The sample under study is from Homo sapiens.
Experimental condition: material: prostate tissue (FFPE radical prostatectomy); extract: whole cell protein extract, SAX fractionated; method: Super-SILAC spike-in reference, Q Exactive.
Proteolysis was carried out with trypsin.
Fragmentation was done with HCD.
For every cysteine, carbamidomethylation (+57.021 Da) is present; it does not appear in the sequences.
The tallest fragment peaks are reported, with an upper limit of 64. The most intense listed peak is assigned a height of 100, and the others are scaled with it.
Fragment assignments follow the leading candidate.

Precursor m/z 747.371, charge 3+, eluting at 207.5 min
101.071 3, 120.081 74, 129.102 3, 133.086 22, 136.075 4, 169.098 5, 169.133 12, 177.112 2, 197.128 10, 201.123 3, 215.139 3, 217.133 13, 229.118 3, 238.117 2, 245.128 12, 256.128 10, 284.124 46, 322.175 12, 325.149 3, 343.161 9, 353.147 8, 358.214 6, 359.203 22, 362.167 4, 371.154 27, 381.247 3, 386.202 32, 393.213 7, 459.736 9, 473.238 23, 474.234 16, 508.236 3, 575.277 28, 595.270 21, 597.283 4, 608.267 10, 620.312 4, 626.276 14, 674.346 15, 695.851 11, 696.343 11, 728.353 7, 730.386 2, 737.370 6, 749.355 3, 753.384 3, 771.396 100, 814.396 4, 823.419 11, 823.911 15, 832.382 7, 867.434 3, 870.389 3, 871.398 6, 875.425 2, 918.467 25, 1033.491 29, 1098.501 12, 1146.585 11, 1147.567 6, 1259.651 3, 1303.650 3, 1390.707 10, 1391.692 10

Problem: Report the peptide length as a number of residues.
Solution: Peptide length = 21 residues.

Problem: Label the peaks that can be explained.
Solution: 359.203 (y3), 474.234 (y4), 575.277 (y5), 674.346 (y6), 771.396 (y7), 386.202 (y7^2+), 918.467 (y8), 459.736 (y8^2+), 1033.491 (y9), 1146.585 (y10), 1390.707 (y12), 695.851 (y12^2+), 823.419 (y15^2+), 322.175 (b3), 393.213 (b4), 508.236 (b5), 595.270 (b6), 749.355 (b8), 753.384 (y7-H2O), 737.370 (y13-H2O^2+), 832.382 (b9-H2O), 197.128 (a2), 169.098 (int. PA), 201.123 (int. VT), 217.133 (int. PF-CO), 229.118 (int. LD), 238.117 (int. PGT-H2O), 245.128 (int. PF), 256.128 (int. PGT), 284.124 (int. PAD), 343.161 (int. SPGT), 358.214 (int. PFL), 371.154 (int. PADS), 473.238 (int. PFLD), 597.283 (int. PVTDSP), 101.071 (immonium Q), 120.081 (immonium F)

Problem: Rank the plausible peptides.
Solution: (-17.03)-QLPADSPGTPFLDFPVTDSPR
P(correct): 99%